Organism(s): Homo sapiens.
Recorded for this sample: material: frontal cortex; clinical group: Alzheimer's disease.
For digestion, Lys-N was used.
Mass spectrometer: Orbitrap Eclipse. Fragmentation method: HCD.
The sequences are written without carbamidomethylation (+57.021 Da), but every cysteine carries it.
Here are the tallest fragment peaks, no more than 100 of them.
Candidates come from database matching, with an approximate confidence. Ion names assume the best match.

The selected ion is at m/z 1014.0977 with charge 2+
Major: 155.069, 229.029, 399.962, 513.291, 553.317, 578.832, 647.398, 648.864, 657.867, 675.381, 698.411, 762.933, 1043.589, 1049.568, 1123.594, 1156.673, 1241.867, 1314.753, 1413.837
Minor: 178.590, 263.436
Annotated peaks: b5 at 675.381; b9 at 1043.589; b10 at 1156.673; b10^2+ at 578.832; b12 at 1314.753; b12^2+ at 657.867; b13 at 1413.837; b12-H2O^2+ at 648.864; b13-H2O^2+ at 698.411; b15-NH3^2+ at 762.933
Proposed peptide: [Acetyl]-SRYLLPLSALGTVAGAAVLL
Reliability: 90%
Mods: acetylation on the N-terminus
Elemental formula: C94H159N23O26
Precursor error: -0.9 ppm
Bond coverage: 5 of 19
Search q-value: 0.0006
Source protein: Retinol dehydrogenase 13 (RDH13, Q8NBN7)
Species: Homo sapiens